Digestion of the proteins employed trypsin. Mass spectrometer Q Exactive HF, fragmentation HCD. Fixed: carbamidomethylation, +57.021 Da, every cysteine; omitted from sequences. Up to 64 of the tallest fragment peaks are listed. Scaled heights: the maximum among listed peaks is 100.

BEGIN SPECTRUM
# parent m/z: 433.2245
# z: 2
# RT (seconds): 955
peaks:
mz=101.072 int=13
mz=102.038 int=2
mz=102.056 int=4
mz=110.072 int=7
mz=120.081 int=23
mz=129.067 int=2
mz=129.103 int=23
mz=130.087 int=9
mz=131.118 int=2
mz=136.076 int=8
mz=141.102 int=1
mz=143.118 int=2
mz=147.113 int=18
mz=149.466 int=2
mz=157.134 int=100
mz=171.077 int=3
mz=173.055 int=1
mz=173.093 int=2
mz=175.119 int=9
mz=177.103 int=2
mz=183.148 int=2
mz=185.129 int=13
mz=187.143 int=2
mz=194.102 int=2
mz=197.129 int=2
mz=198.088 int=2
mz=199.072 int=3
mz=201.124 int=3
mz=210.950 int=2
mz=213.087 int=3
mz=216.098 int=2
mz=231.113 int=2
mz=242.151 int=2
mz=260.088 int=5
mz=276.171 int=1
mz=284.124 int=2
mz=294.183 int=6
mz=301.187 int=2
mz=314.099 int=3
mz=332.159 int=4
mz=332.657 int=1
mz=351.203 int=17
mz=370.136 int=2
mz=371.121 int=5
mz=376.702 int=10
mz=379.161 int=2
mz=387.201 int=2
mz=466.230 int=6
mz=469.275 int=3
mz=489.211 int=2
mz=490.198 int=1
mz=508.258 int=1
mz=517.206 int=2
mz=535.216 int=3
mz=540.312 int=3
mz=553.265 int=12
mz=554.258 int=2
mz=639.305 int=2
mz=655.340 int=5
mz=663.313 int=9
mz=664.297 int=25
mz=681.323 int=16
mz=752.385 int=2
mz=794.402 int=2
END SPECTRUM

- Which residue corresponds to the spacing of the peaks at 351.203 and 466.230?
  Peak-to-peak difference 115.027; matches aspartate (D), residue mass 115.027.

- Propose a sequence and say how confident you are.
  AIQSDGFK (confidence 0.99)

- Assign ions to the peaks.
  101.072 imm(Q), 120.081 imm(F), 129.103 y1-H2O, 130.087 y1-NH3, 147.113 y1, 157.134 a2, 173.055 DG internal, 185.129 b2, 198.088 QS-H2O internal, 216.098 QS internal, 242.151 IQ internal, 260.088 SDG internal, 276.171 y2-H2O, 294.183 y2, 332.159 y6-H2O²⁺, 332.657 y6-NH3²⁺, 351.203 y3, 466.230 y4, 553.265 y5, 554.258 b6-H2O, 663.313 y6-H2O, 664.297 y6-NH3, 681.323 y6, 794.402 y7

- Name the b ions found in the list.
  b2.